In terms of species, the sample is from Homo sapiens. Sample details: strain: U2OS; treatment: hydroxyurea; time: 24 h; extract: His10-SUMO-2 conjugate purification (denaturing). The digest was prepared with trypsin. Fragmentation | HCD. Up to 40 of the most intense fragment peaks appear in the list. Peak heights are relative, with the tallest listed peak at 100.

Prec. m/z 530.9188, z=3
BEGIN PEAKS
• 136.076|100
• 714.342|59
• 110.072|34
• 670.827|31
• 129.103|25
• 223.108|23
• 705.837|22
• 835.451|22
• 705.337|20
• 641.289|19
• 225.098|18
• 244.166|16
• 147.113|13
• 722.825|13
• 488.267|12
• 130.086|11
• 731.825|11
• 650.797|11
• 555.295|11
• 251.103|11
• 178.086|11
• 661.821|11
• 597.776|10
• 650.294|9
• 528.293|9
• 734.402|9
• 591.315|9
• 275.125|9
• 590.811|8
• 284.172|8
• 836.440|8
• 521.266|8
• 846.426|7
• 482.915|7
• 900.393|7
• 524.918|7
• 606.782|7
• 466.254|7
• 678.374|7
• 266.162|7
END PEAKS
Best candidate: YSC(cam)AHC(cam)RKPFHK - confident
Modifications: carbamidomethylation on C3 and carbamidomethylation on C6; Monoisotopic mass: 1589.7344 Da; Precursor error: +0.1 ppm; Matched intensity: 65%; Organism: Homo sapiens
Peak identities:
BEGIN PEAKS
• 136.076|100 "immonium Y"
• 714.342|59 "y11^2"
• 110.072|34 "immonium H"
• 670.827|31 "y10^2"
• 129.103|25 "y1-18"
• 223.108|23 "a2"
• 705.837|22 "y11-17^2"
• 835.451|22 "none"
• 705.337|20 "y11-18^2"
• 641.289|19 "none"
• 225.098|18 "none"
• 244.166|16 "none"
• 147.113|13 "y1"
• 722.825|13 "b11^2"
• 488.267|12 "none"
• 130.086|11 "y1-17"
• 731.825|11 "none"
• 650.797|11 "none"
• 555.295|11 "y8^2"
• 251.103|11 "b2"
• 178.086|11 "none"
• 661.821|11 "none"
• 597.776|10 "none"
• 650.294|9 "none"
• 528.293|9 "y4"
• 734.402|9 "none"
• 591.315|9 "y9^2 M+1"
• 275.125|9 "none"
• 590.811|8 "y9^2"
• 284.172|8 "y2"
• 836.440|8 "none"
• 521.266|8 "none"
• 846.426|7 "none"
• 482.915|7 "none"
• 900.393|7 "none"
• 524.918|7 "prec-18^3"
• 606.782|7 "none"
• 466.254|7 "none"
• 678.374|7 "none"
• 266.162|7 "y2-18"
END PEAKS